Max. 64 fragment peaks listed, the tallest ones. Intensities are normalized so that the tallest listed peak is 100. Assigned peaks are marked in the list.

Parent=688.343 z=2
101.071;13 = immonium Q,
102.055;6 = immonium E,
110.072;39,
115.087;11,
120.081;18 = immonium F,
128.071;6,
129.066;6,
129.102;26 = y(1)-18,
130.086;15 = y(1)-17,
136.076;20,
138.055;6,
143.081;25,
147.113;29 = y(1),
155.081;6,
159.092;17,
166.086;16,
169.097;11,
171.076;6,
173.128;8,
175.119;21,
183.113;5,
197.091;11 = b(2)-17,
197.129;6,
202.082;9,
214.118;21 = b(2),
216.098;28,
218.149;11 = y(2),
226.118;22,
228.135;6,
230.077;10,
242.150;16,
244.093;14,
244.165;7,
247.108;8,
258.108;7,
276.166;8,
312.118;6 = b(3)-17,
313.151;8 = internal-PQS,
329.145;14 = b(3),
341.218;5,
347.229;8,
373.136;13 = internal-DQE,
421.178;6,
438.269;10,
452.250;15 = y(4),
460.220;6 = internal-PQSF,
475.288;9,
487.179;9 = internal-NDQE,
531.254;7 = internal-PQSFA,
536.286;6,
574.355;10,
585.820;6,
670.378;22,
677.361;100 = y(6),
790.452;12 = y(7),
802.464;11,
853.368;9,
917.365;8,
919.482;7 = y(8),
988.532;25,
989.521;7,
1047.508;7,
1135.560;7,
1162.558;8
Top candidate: VNDQEIPQSFAK
Estimated probability: 99%
Not ruled out: none found
PTMs: none
Elemental formula: C60H94N16O21
Monoisotopic mass: 1374.6779 Da
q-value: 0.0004
Protein: Rlb1 (Rlb1, Q27411)
Protein positions: 195-206
Protein's organism: Drosophila melanogaster
Measured neutral mass: 1374.671 Da

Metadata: In terms of species, the sample is from Drosophila melanogaster. The protein sample was treated with trypsin for digestion. The fragmentation method was HCD, and the measurements were made on Q Exactive.